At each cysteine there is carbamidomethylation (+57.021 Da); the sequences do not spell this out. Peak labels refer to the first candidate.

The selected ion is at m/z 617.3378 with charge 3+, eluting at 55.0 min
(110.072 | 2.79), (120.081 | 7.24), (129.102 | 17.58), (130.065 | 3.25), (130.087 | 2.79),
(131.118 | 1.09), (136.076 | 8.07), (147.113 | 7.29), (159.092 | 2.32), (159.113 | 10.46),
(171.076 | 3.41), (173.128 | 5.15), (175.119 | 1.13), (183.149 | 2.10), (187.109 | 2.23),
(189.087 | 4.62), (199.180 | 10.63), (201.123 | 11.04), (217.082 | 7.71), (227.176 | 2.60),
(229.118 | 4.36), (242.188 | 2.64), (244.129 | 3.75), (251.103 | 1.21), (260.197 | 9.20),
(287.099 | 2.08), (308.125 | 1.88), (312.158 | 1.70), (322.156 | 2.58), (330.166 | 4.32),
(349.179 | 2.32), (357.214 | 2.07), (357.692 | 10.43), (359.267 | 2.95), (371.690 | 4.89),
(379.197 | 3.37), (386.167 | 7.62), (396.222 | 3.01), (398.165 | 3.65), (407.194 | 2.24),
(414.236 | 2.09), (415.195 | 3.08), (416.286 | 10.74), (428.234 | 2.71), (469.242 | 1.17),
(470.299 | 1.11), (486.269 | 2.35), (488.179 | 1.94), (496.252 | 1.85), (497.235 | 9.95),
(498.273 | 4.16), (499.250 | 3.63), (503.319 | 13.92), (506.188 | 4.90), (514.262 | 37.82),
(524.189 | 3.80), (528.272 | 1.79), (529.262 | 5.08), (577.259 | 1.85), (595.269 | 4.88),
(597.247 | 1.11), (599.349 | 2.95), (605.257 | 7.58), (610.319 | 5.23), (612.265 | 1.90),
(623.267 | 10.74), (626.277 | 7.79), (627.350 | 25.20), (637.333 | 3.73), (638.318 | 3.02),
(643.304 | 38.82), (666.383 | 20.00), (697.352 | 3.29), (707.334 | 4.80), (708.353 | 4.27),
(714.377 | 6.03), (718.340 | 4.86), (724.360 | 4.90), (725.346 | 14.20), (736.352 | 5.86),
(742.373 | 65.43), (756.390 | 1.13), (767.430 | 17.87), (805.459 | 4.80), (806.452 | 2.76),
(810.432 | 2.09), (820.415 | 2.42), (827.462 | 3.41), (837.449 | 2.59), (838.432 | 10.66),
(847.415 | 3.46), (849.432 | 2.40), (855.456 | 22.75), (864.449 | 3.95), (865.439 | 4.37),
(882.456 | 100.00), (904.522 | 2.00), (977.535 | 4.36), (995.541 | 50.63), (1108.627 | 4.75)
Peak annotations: 147.11 y1 +K, 260.20 y2 +L, 359.27 y3 +V, 416.29 y4 +G, 503.32 y5 +S, 666.38 y6 +Y, 767.43 y7 +T, 882.46 y8 +N(deam), 995.54 y9 +I, 498.27 y9 2+, 1108.63 y10 +L, 229.12 b2 +DI, 357.21 b3 +K, 414.24 b4 +G, 529.26 b5 +D, 643.30 b6 +N, 322.16 b6 2+, 742.37 b7 +V, 371.69 b7 2+, 855.46 b8 +L, 428.23 b8 2+, 129.10 y1-H2O, 130.09 y1-NH3, 242.19 y2-H2O, 864.45 y8-H2O, 977.54 y9-H2O, 396.22 b4-H2O, 626.28 b6-NH3, 724.36 b7-H2O, 725.35 b7-NH3, 837.45 b8-H2O, 838.43 b8-NH3, 201.12 a2, 714.38 a7, 827.46 a8, 189.09 int(N(deam)T-CO), 199.18 int(LI-CO), 217.08 int(N(deam)T), 227.18 int(LI), 244.13 int(SGV), 251.10 int(YS), 287.10 int(GDN), 308.13 int(YSG), 312.16 int(IN(deam)T-H2O), 330.17 int(IN(deam)T), 386.17 int(GDNV), 407.19 int(YSGV), 415.20 int(KGDN), 136.08 immonium Y
First choice: DIKGDNVLIN(deam)TYSGVLK (confident, 99%)
Formula: C82H136N20O28; Error: +4.5 ppm

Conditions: Sample: Homo sapiens. Sample conditions: tag: HA. Protease: trypsin. For these spectra the fragmentation method was HCD.